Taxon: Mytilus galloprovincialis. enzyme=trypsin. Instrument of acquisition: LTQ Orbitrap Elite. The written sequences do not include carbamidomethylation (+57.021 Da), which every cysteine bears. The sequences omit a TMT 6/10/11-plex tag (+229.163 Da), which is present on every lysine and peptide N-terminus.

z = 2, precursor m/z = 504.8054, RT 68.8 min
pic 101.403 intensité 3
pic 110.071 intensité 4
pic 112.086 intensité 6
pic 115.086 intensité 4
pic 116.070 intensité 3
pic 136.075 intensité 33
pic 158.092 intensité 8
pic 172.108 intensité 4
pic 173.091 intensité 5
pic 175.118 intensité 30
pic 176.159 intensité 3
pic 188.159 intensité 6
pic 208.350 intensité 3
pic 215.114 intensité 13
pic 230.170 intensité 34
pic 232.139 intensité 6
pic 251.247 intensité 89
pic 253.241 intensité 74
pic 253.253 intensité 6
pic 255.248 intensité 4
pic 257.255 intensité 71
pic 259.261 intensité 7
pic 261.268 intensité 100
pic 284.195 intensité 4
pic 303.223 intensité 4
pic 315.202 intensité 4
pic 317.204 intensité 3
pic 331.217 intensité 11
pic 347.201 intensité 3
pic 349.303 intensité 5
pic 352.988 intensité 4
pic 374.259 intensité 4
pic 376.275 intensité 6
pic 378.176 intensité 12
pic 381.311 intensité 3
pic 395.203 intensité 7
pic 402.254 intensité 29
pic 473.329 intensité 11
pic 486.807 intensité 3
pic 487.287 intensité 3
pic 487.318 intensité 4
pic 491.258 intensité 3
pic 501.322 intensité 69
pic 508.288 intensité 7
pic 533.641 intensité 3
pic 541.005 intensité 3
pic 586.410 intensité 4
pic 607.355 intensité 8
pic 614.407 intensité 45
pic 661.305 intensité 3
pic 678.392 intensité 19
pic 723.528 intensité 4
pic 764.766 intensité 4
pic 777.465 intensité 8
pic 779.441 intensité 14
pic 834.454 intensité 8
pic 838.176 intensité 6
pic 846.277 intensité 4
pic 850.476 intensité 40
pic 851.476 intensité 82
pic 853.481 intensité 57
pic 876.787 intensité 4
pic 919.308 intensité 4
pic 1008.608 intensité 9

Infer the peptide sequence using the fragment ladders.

Precursor m/z 504.8054 at 2+ works out to 1007.596 Da neutral mass.

Stepping through the y ions from the C-terminus, beginning from water plus a proton (19.018):
y1 175.118: +156.100 = R
y2 232.139: +57.021 = G
y3 395.203: +163.064 = Y
y4 508.288: +113.085 = L/I
y5 607.355: +99.067 = V
y6 678.392: +71.037 = A
Intact peptide (MH+) less the final y ion: 330.21 = T with the terminal +229.16

b-ion ladder, read starting at the N-terminus, from a single proton (1.007):
b1 331.217: +330.210 = T with the terminal +229.16
b2 402.254: +71.037 = A
b3 501.322: +99.068 = V
b4 614.407: +113.085 = L/I
b5 777.465: +163.058 = Y
The last b ion falls 213.13 short of MH+ minus water, which corresponds to maybe G + R, or N + V; order not shown

Peptide: TAVIYGR | calculated mass: 1007.597 Da. These steps cannot tell L from I.

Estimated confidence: 99%
Identified fragments:
- 175.118: y1
- 232.139: y2
- 395.203: y3
- 508.288: y4
- 607.355: y5
- 678.392: y6
- 331.217: b1
- 402.254: b2
- 501.322: b3
- 614.407: b4
- 777.465: b5
- 158.092: y1-NH3
- 215.114: y2-NH3
- 378.176: y3-NH3
- 491.258: y4-NH3
- 303.223: a1
- 374.259: a2
- 473.329: a3
- 586.410: a4
- 1008.608: precursor
- 284.195: int(AVI)
- 112.086: immonium R-NH3
- 136.075: immonium Y
- 230.170: intact tag